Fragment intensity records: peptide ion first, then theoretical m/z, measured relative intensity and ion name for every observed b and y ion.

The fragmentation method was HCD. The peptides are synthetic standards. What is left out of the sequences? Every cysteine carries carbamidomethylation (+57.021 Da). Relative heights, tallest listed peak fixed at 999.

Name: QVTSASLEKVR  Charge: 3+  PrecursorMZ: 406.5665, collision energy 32
```text
> 175.119 704 "y1"
> 201.645 32 "y3(2+)"
> 228.134 126 "b2"
> 266.166 53 "y4(2+)"
> 274.187 263 "y2"
> 322.708 116 "y5(2+)"
> 329.182 32 "b3"
> 366.224 389 "y6(2+)"
> 401.743 337 "y7(2+)"
> 402.282 536 "y3"
> 445.259 536 "y8(2+)"
> 495.783 242 "y9(2+)"
> 531.325 999 "y4"
> 644.409 410 "y5"
> 731.441 704 "y6"
> 802.478 389 "y7"
> 889.510 147 "y8"
> 990.558 32 "y9"
```

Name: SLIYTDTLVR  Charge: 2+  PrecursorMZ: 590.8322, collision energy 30
```text
> 175.119 50 "y1"
> 201.123 500 "b2"
> 274.187 20 "y2"
> 314.207 160 "b3"
> 387.271 20 "y3"
> 434.232 10 "y7(2+)"
> 488.319 130 "y4"
> 490.774 10 "y8(2+)"
> 603.346 130 "y5"
> 704.394 549 "y6"
> 867.457 999 "y7"
> 980.541 390 "y8"
```

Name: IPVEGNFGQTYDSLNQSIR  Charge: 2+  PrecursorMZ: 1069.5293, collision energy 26
```text
> 175.119 410 "y1"
> 211.144 430 "b2"
> 310.213 220 "b3"
> 375.235 200 "y3"
> 439.255 360 "b4"
> 496.277 250 "b5"
> 503.294 200 "y4"
> 610.320 250 "b6"
> 617.337 260 "y5"
> 757.388 280 "b7"
> 817.453 539 "y7"
> 932.480 290 "y8"
> 942.468 220 "b9"
> 1012.987 999 "y18(2+)"
> 1095.543 370 "y9"
> 1196.591 699 "y10"
> 1321.606 260 "b12"
> 1381.671 849 "y12"
> 1528.739 450 "y13"
> 1699.803 480 "y15"
```

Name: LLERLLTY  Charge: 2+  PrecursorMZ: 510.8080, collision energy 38
```text
> 182.081 909 "y1"
> 227.175 190 "b2"
> 256.663 20 "b4(2+)"
> 283.129 440 "y2"
> 313.205 30 "b5(2+)"
> 512.319 549 "b4"
> 625.403 480 "b5"
> 665.398 180 "y5"
> 738.487 450 "b6"
> 794.441 999 "y6"
> 839.535 150 "b7"
> 907.525 559 "y7"
```

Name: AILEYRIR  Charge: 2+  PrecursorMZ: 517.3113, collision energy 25
```text
> 175.119 929 "y1"
> 185.128 789 "b2"
> 288.203 170 "y2"
> 298.213 220 "b3"
> 304.187 999 "y4(2+)"
> 425.251 829 "y6(2+)"
> 427.255 100 "b4"
> 444.304 70 "y3"
> 481.793 210 "y7(2+)"
> 607.367 380 "y4"
> 736.410 320 "y5"
> 746.420 240 "b6"
> 849.494 480 "y6"
> 859.504 599 "b7"
```

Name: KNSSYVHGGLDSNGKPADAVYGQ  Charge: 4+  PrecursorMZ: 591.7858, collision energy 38
```text
> 147.076 999 "y1"
> 204.098 761 "y2"
> 243.145 48 "b2"
> 330.177 32 "b3"
> 367.161 174 "y3"
> 408.704 79 "b7(2+)"
> 417.209 16 "b4"
> 437.214 79 "b8(2+)"
> 465.725 95 "b9(2+)"
> 466.230 79 "y4"
> 522.267 16 "b10(2+)"
> 571.617 63 "b17(3+)"
> 579.781 143 "b11(2+)"
> 580.273 95 "b5"
> 609.959 48 "b18(3+)"
> 679.341 254 "b6"
> 708.829 111 "b14(2+)"
> 717.847 95 "y14(2+)"
> 772.876 48 "b15(2+)"
> 816.400 111 "b7"
> 873.421 32 "b8"
> 949.953 32 "b19(2+)"
> 1158.554 48 "b11"
> 1416.650 63 "b14"
> 1434.686 63 "y14"
```

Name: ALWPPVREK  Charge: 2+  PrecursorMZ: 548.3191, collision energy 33
```text
> 147.113 50 "y1"
> 185.128 60 "b2"
> 314.692 50 "y5(2+)"
> 363.219 380 "y6(2+)"
> 371.208 30 "b3"
> 456.259 40 "y7(2+)"
> 468.261 20 "b4"
> 531.325 10 "y4"
> 628.378 320 "y5"
> 725.430 999 "y6"
> 911.510 90 "y7"
```

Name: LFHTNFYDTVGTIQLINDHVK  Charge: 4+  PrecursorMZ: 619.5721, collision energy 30
```text
> 147.113 160 "y1"
> 246.181 90 "y2"
> 261.160 20 "b2"
> 380.692 20 "b6(2+)"
> 383.240 150 "y3"
> 398.219 130 "b3"
> 462.224 20 "b7(2+)"
> 483.772 60 "y8(2+)"
> 498.267 90 "y4"
> 499.266 110 "b4"
> 519.738 100 "b8(2+)"
> 540.314 120 "y9(2+)"
> 570.261 100 "b9(2+)"
> 590.838 60 "y10(2+)"
> 612.310 509 "y5"
> 613.309 290 "b5"
> 619.349 999 "y11(2+)"
> 648.306 30 "b11(2+)"
> 668.883 240 "y12(2+)"
> 719.407 120 "y13(2+)"
> 725.394 509 "y6"
> 760.378 629 "b6"
> 776.920 220 "y14(2+)"
> 838.478 549 "y7"
> 923.441 90 "b7"
> 932.486 20 "b16(2+)"
> 966.537 350 "y8"
> 1038.468 130 "b8"
> 1079.621 120 "y9"
> 1139.516 100 "b9"
> 1180.668 20 "y10"
> 1237.690 170 "y11"
```

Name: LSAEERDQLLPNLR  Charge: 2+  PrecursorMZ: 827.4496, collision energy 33
```text
> 175.119 629 "y1"
> 201.123 100 "b2"
> 272.160 20 "b3"
> 288.203 100 "y2"
> 401.190 20 "b7(2+)"
> 402.246 30 "y3"
> 499.299 849 "y4"
> 521.762 50 "b9(2+)"
> 530.246 30 "b5"
> 562.830 539 "y9(2+)"
> 612.383 270 "y5"
> 627.352 999 "y10(2+)"
> 686.347 110 "b6"
> 691.873 40 "y11(2+)"
> 725.467 170 "y6"
> 727.392 130 "y12(2+)"
> 740.394 30 "b13(2+)"
> 770.908 100 "y13(2+)"
> 801.374 529 "b7"
> 853.525 599 "y7"
> 929.432 110 "b8"
> 968.552 240 "y8"
> 1042.516 210 "b9"
> 1155.600 719 "b10"
> 1366.696 150 "b12"
> 1479.780 150 "b13"
```

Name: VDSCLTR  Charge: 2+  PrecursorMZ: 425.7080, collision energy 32
```text
> 175.119 210 "y1"
> 215.103 230 "b2"
> 275.144 20 "y4(2+)"
> 276.167 120 "y2"
> 302.135 10 "b3"
> 318.660 20 "y5(2+)"
> 389.251 240 "y3"
> 549.281 180 "y4"
> 636.313 999 "y5"
> 751.340 929 "y6"
```

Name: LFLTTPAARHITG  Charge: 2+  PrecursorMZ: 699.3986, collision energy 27
```text
> 177.087 20 "y2"
> 261.160 480 "b2"
> 290.171 10 "y3"
> 374.244 130 "b3"
> 411.733 90 "y8(2+)"
> 427.230 40 "y4"
> 462.257 60 "y9(2+)"
> 475.292 80 "b4"
> 512.780 50 "y10(2+)"
> 554.817 130 "b10(2+)"
> 569.322 210 "y11(2+)"
> 576.339 40 "b5"
> 583.331 30 "y5"
> 611.359 170 "b11(2+)"
> 642.857 80 "y12(2+)"
> 654.368 30 "y6"
> 661.883 70 "b12(2+)"
> 725.405 30 "y7"
> 822.458 999 "y8"
> 923.506 240 "y9"
> 971.567 20 "b9"
> 1024.553 320 "y10"
> 1108.626 60 "b10"
> 1137.637 160 "y11"
> 1284.706 20 "y12"
```

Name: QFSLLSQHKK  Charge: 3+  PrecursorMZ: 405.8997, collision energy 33
```text
> 147.113 277 "y1"
> 206.637 12 "y3(2+)"
> 275.208 241 "y2"
> 276.134 36 "b2"
> 314.182 265 "y5(2+)"
> 363.166 12 "b3"
> 370.724 518 "y6(2+)"
> 412.267 421 "y3"
> 427.266 169 "y7(2+)"
> 470.782 265 "y8(2+)"
> 535.293 72 "b9(2+)"
> 540.325 120 "y4"
> 544.317 24 "y9(2+)"
> 627.357 999 "y5"
> 676.366 24 "b6"
> 740.441 554 "y6"
> 853.525 36 "y7"
> 940.557 12 "y8"
```